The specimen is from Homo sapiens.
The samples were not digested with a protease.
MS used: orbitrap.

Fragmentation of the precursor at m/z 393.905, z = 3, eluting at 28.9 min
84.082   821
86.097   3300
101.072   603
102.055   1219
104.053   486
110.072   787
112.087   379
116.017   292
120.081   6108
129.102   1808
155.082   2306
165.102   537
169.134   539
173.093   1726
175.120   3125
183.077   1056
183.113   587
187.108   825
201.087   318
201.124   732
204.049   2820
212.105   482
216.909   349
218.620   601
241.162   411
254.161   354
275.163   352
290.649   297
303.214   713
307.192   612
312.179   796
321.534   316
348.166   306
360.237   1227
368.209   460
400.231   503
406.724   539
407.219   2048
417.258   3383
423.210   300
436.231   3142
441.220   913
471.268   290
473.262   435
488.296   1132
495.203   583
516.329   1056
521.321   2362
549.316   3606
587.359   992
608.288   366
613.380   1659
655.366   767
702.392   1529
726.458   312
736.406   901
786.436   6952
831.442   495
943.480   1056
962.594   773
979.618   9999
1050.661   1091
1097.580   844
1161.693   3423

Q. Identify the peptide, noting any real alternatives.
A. {"EAPRIPVNKR": "99%"}

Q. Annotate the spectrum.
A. y1+ (175.120); y2+ (303.214); y3+ (417.258); y4+ (516.329); y5+ (613.380); y5++ (307.192); y6+ (726.458); y8+ (979.618); y9+ (1050.661); b2+ (201.087); y3-NH3+ (400.231); y8-NH3+ (962.594); b2-H2O+ (183.077); b4-H2O+ (436.231); b4-H2O++ (218.620); b5-H2O+ (549.316); b5-H2O++ (275.163); a1+ (102.055); a2+ (173.093); internal PR (254.161); immonium K-NH3 (84.082); immonium L/I (86.097); immonium R-NH3 (112.087)

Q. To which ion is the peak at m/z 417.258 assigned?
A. m/z 417.258: y3+, the last 3 residues (NKR), charge 1+.

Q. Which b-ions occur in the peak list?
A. b2.

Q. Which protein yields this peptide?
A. Period circadian protein homolog 3 (PER3, P56645), residues 263 to 272.

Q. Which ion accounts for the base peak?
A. For m/z 979.618, the assignment is y8+: the last 8 residues (PRIPVNKR), charge 1+.